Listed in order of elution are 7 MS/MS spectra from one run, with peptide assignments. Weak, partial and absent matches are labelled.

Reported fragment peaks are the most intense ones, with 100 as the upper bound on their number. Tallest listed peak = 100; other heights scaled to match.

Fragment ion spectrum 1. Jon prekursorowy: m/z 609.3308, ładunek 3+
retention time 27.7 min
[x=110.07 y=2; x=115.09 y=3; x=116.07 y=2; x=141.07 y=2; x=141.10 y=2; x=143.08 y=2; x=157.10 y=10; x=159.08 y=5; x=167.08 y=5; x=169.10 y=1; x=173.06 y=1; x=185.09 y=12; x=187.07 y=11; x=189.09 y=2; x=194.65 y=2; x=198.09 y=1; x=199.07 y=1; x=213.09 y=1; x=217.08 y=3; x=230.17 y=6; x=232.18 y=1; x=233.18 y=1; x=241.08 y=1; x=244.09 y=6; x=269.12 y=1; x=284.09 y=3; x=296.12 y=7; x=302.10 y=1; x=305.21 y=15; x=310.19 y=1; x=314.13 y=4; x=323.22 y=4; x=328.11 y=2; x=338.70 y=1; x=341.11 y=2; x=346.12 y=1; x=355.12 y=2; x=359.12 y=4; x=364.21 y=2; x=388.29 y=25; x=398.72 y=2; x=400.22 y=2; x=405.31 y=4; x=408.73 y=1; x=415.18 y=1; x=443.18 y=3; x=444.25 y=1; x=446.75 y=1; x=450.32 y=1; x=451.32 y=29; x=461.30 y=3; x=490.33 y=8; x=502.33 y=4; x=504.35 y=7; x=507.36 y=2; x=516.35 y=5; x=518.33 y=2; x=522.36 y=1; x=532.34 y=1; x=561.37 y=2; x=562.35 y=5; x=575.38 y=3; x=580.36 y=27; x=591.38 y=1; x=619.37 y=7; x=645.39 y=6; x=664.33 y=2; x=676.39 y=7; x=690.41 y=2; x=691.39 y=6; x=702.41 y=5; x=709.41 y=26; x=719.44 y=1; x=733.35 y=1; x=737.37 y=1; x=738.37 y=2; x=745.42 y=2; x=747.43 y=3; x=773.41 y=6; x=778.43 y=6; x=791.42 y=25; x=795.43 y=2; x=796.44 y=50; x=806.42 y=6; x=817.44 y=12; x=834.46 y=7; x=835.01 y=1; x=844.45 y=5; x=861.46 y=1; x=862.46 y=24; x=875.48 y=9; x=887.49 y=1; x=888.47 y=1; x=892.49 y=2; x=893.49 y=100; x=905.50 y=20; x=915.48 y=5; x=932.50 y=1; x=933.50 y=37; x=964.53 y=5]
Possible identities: {"K[TMTpro]GEGDAAPSEEK[TMTpro]": "probable, 90%", "[TMTpro]-KGEGDAAPSEEK[TMTpro]": "outside chance, 5%"}
Molecular formula: C65[13C]14H130N16[15N]4O28 | Calculated monoisotopic mass: 1824.9715 Da | Order taken from the database: K1-G2
Ion assignments, assuming the first:
internal AA-CO 115.09
internal AP-CO 141.10
internal AA 143.08
internal PS-CO 157.10
internal GE-CO 159.08
internal PS-H2O 167.08
internal AP 169.10
internal GD 173.06
internal PS 185.09
internal GE 187.07
internal SE-CO 189.09
internal SE-H2O 199.07
internal SE 217.08
internal GEG 244.09
internal EGD-H2O 284.09
internal PSE-H2O 296.12
internal EGD 302.10
cleaved tag 305.21
b3^2 310.19
internal PSE 314.13
internal SEE-H2O 328.11
b4^2 338.70
internal SEE 346.12
internal GEGD 359.12
y4^2 398.72
a1 405.31
internal PSEE 443.18
y1 451.32
b2 490.33
y2-H2O 562.35
y2 580.36
a3 591.38
b3 619.37
b4 676.39
y3-H2O 691.39
y3 709.41
b5-H2O 773.41
y4-H2O 778.43
b5 791.42
y4 796.44
a6 834.46
b6-H2O 844.45
b6 862.46
y5-H2O 875.48
y5 893.49
a7 905.50
b7-H2O 915.48
b7 933.50
y6 964.53

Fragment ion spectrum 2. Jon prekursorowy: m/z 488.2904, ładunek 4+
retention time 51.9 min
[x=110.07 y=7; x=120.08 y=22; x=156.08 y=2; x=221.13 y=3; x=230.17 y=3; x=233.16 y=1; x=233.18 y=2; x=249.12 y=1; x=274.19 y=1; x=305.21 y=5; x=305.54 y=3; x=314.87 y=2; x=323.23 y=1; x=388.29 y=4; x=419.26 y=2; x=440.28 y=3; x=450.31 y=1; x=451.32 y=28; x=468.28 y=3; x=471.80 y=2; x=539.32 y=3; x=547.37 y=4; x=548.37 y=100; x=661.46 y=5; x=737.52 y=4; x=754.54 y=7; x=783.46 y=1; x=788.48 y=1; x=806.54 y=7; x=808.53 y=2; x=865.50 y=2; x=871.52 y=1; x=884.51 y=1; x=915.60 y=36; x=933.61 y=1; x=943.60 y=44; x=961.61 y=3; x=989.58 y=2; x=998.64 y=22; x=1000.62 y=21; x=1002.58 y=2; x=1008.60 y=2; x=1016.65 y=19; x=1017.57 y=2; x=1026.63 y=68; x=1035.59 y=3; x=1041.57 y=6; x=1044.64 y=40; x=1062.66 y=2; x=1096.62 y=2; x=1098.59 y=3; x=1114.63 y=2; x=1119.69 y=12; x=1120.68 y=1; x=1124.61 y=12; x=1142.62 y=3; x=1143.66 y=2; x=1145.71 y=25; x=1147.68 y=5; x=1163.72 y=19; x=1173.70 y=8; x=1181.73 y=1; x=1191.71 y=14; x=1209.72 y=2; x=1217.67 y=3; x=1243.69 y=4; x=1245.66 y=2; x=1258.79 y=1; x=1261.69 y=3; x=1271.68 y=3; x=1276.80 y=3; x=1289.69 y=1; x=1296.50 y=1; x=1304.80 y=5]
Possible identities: {"[TMTpro]-K[TMTpro]S[Phospho]HTFLPK[TMTpro]": "secure, 98%"}
Molecular formula: C69[13C]21H148N15[15N]6O23P | Calculated monoisotopic mass: 1949.1321 Da | Order taken from the database: S2-H3
Ion assignments:
immonium H 110.07
immonium F 120.08
internal TF-CO 221.13
internal TF 249.12
cleaved tag 305.21
y1 451.32
y2 548.37
y3 661.46
b1 737.52
b2-H3PO4 806.54
y4 808.53
b3-H3PO4 943.60
b3 1041.57
b4-H3PO4 1044.64
a4 1114.63
b4-H2O 1124.61
b4 1142.62
b5-H3PO4 1191.71
a5 1261.69
b5-H2O 1271.68
b5 1289.69
b6-H3PO4 1304.80

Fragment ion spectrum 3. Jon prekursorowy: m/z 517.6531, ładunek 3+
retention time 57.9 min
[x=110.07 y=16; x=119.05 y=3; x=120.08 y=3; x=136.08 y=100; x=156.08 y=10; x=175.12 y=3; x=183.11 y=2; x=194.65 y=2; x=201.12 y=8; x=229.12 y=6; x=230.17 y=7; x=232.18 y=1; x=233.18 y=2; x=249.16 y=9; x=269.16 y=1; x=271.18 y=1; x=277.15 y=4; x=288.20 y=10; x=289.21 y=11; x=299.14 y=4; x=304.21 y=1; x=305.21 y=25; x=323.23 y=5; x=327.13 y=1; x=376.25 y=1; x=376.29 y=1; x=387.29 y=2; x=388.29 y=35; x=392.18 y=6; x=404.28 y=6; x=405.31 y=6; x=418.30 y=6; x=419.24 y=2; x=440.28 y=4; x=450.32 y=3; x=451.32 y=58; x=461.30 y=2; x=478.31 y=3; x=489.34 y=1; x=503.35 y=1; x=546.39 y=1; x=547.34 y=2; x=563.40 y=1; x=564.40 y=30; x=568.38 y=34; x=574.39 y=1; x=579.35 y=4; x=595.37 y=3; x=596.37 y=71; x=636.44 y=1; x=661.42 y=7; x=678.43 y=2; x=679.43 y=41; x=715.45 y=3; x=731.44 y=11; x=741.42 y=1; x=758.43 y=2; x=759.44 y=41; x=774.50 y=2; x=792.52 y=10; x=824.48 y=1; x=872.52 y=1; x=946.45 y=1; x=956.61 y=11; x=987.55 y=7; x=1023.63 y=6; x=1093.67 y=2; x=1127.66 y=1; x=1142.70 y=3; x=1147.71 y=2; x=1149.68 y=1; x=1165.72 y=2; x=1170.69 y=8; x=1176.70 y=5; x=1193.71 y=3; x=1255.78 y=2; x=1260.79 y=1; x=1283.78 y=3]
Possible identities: {"K[TMTpro]YYLDLK[TMTpro]": "favoured, 80%"}
Ion assignments:
immonium Y 136.08
internal LD-CO 201.12
internal LD 229.12
internal YL-CO 249.16
internal YL 277.15
internal YY-CO 299.14
cleaved tag 305.21
internal YY 327.13
internal YLD 392.18
a1 405.31
y1 451.32
y2-H2O 546.39
y2 564.40
a2 568.38
b2-NH3 579.35
b2 596.37
y3-H2O 661.42
y3 679.43
a3 731.44
b3-H2O 741.42
b3 759.44
y4-H2O 774.50
y4 792.52
b4 872.52
b5 987.55

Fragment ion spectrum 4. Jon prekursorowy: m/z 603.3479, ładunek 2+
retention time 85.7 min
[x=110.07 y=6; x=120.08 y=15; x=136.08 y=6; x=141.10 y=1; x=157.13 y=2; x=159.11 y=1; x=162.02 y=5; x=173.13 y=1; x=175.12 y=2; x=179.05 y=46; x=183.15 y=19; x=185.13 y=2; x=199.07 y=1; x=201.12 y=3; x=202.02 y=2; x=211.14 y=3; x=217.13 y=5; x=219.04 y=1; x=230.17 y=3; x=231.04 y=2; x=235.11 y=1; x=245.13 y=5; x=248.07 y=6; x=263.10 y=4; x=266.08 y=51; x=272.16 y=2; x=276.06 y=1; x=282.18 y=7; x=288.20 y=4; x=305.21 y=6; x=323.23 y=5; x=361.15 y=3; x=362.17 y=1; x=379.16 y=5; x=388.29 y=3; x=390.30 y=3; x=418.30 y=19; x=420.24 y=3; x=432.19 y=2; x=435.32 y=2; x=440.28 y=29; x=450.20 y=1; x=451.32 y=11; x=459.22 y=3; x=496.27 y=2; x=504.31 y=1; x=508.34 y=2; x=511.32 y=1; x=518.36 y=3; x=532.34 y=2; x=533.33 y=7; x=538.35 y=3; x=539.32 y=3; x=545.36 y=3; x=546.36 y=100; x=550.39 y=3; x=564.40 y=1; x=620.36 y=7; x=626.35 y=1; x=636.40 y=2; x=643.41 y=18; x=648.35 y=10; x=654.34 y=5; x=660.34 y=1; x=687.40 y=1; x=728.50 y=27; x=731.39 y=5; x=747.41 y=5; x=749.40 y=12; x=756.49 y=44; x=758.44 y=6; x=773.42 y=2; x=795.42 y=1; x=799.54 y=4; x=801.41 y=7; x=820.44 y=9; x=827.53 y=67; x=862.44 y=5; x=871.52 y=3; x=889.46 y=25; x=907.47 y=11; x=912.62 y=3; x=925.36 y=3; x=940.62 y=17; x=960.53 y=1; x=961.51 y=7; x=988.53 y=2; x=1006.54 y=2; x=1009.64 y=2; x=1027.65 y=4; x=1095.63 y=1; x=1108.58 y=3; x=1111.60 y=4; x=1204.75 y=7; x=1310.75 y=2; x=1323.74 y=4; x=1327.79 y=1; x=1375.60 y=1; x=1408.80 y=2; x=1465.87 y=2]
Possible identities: {"[TMTpro]-LQPIALSC[Carbamidomethyl]": "secure, 99%"}
Molecular formula: C47[13C]7H93N11[15N]2O15S | Calculated monoisotopic mass: 1204.6810 Da | Order taken from the database: none
Ion assignments:
internal IA-CO 157.13
internal LS-CO 173.13
y1 179.05
internal PI-CO 183.15
internal IA 185.13
internal LS 201.12
internal PI 211.14
y2-H2O 248.07
y2 266.08
internal ALS 272.16
internal PIA 282.18
cleaved tag 305.21
y3-H2O 361.15
y3 379.16
a1 390.30
b1 418.30
y4-H2O 432.19
y4 450.20
a2 518.36
b2 546.36
b3 643.41
y6 660.34
a4 728.50
b4 756.49
a5 799.54
b5 827.53
a6 912.62
b6 940.62
b7-H2O 1009.64
b7 1027.65

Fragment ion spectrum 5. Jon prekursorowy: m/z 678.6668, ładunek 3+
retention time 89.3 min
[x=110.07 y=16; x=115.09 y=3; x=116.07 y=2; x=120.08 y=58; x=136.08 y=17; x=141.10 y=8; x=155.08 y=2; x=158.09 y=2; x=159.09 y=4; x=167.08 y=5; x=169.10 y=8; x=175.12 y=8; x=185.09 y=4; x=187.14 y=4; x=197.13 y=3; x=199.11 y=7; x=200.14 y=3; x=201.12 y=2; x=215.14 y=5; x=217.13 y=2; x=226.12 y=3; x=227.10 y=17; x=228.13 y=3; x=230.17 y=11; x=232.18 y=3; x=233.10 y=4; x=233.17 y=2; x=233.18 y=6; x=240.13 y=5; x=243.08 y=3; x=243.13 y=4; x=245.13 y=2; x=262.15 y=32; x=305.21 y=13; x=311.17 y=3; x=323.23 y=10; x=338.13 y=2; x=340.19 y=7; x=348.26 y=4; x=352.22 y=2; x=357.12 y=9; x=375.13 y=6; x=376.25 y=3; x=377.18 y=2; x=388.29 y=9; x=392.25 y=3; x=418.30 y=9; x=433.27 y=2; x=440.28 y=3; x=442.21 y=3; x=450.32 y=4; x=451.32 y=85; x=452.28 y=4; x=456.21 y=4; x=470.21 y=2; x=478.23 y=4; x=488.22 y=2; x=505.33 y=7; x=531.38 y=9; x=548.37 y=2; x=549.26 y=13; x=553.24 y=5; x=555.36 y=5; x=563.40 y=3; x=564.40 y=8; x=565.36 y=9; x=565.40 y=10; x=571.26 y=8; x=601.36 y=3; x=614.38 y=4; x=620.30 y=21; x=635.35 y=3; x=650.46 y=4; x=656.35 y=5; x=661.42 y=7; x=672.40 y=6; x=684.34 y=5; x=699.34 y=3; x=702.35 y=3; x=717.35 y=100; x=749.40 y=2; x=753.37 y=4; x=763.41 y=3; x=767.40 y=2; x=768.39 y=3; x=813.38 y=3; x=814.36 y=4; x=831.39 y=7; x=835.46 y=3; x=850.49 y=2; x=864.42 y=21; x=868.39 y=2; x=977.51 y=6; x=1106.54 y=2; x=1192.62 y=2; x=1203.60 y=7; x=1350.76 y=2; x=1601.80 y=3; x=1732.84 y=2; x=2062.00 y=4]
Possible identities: {"EMNLTLEPEIFPAATDSR": "secure, 99%"}
Molecular formula: C88H140N22O31S | Calculated monoisotopic mass: 2032.9776 Da | Order taken from the database: E1-N3, T5-L6
Ion assignments:
immonium F 120.08
internal PA-CO 141.10
y1-NH3 158.09
internal PA 169.10
y1 175.12
internal LT-CO 187.14
internal LT-H2O 197.13
internal EP-CO 199.11
internal NL-CO 200.14
internal LT 215.14
internal EP 227.10
internal NL 228.13
a2 233.10
internal PAA 240.13
b2-H2O 243.08
internal LE 243.13
y2-NH3 245.13
y2 262.15
internal LEP 340.19
b3-H2O 357.12
b3 375.13
y3 377.18
internal PAATD 456.21
b4-H2O 470.21
y4 478.23
b4 488.22
y5 549.26
b5-H2O 571.26
y6 620.30
b6-H2O 684.34
y7-H2O 699.34
b6 702.35
y7 717.35
b7-H2O 813.38
b7-NH3 814.36
b7 831.39
y8 864.42
y9 977.51
y10 1106.54
y11 1203.60

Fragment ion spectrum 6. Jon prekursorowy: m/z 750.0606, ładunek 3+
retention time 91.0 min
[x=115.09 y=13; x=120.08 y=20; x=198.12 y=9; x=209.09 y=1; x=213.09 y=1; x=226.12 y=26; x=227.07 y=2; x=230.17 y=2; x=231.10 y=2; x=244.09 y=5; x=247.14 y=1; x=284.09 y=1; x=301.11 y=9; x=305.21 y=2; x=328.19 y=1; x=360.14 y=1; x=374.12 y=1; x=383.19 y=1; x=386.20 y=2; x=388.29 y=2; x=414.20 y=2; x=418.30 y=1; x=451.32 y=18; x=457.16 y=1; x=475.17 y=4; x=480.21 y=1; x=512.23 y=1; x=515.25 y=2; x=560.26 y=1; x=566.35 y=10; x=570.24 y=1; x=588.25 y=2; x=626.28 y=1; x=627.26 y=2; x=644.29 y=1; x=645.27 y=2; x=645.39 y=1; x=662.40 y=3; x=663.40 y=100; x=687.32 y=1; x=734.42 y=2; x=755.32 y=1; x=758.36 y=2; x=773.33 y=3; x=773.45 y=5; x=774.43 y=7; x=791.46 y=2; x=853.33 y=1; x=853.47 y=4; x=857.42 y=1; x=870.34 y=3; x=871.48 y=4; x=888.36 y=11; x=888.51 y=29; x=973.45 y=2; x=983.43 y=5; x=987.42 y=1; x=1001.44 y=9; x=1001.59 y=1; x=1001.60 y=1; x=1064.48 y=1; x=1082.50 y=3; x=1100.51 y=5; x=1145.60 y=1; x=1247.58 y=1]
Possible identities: {"DQGLTEEDIVFLPQPDK[TMTpro]": "secure, 99%"}
Molecular formula: C94[13C]7H159N21[15N]2O34 | Calculated monoisotopic mass: 2247.1595 Da | Order taken from the database: D1-Q2
Ion assignments:
immonium F 120.08
internal PQ-CO 198.12
internal PD 213.09
internal PQ 226.12
b2-NH3 227.07
internal TE 231.10
b2 244.09
internal VF 247.14
b3-NH3 284.09
b3 301.11
cleaved tag 305.21
internal DIV 328.19
internal TEE 360.14
internal EED 374.12
a4 386.20
b4 414.20
y1 451.32
internal TEED 475.17
b5 515.25
y2 566.35
b6-H2O 626.28
b6-NH3 627.26
b6 644.29
y3-H2O 645.39
y3 663.40
b7-H2O 755.32
b7 773.33
y4-H2O 773.45
y4-NH3 774.43
y4 791.46
b8-H2O 870.34
y5-NH3 871.48
b8 888.36
y5 888.51
a9 973.45
b9-H2O 983.43
b9 1001.44
y6 1001.60
b10-H2O 1082.50
b10 1100.51
b11 1247.58

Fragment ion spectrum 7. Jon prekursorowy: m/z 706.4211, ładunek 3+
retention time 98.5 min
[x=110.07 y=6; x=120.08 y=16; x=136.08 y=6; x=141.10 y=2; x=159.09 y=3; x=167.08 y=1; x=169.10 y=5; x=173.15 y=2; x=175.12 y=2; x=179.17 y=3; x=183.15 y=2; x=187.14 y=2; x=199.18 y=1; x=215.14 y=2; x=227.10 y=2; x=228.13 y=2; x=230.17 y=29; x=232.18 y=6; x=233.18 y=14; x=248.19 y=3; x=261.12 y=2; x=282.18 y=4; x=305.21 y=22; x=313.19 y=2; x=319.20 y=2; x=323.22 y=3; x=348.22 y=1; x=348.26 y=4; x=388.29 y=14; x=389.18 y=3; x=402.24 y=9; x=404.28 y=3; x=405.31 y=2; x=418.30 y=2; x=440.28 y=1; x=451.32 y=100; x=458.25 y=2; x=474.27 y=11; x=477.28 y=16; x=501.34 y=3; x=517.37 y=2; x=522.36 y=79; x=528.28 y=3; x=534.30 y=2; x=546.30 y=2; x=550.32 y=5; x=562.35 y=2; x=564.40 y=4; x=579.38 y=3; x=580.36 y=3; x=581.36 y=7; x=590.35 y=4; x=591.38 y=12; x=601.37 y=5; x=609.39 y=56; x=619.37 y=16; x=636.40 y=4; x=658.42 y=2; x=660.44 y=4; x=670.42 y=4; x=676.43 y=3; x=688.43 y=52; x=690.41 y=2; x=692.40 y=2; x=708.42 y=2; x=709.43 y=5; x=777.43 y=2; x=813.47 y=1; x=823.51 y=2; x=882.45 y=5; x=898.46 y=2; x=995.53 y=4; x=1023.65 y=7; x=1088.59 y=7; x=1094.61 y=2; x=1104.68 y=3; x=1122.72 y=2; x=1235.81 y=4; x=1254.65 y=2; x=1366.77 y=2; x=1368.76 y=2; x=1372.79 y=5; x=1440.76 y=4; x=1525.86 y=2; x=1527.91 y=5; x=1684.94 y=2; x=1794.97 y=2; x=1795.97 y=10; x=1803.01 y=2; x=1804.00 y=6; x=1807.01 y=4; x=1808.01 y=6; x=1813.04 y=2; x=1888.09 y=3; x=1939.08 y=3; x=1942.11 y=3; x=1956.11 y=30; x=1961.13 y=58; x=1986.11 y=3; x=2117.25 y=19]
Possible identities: none found

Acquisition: Origin (species): Rattus norvegicus. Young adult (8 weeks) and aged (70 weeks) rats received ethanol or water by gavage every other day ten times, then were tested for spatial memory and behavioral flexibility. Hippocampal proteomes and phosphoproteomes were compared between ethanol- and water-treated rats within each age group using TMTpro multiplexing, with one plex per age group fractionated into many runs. Recorded for this sample: material: hippocampus; time: young adult (8 weeks old at start); tmt mix: ethanol gavage and water gavage rats; fraction: 10. The peptides result from digestion with trypsin. The spectra were recorded on Q Exactive HF.